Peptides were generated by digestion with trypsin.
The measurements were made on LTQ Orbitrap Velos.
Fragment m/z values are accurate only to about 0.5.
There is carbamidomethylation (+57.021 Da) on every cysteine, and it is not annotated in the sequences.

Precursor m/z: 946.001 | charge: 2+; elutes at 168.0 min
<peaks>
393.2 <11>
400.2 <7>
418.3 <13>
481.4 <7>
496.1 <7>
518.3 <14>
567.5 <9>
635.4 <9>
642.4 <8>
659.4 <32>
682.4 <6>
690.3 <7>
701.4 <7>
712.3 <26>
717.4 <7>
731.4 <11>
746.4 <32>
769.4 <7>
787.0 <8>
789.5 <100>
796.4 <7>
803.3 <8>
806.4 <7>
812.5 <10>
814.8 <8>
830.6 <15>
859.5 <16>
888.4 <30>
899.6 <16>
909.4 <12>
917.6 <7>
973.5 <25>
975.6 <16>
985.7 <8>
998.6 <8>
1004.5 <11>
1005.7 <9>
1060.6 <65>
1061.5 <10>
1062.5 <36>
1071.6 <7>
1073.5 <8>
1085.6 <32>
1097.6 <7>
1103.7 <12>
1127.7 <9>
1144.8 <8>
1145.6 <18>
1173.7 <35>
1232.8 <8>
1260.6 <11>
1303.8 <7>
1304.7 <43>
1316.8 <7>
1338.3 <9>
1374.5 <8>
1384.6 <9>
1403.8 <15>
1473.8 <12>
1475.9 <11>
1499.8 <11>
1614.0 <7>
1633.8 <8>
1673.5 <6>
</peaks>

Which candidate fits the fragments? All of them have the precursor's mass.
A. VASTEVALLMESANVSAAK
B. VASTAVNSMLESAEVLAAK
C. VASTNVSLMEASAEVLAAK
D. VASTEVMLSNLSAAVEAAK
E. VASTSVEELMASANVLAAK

D, sequence VASTEVMLSNLSAAVEAAK. Matches (b and y ions) = 5 for A, 6 for B, 7 for C, 16 for D and 4 for E.

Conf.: 99%
Fragment annotation: 400.2 = y4-18; 418.3 = y4; 642.4 = y7-17; 659.4 = y7; 690.3 = a7; 701.4 = b7-17; 746.4 = y8; 859.5 = y9; 973.5 = y10; 1060.6 = y11; 1061.5 = y11+i; 1127.7 = b11-18; 1145.6 = b11; 1173.7 = y12; 1232.8 = b12; 1303.8 = b13; 1304.7 = y13; 1403.8 = y14; 1473.8 = b15; 1633.8 = y16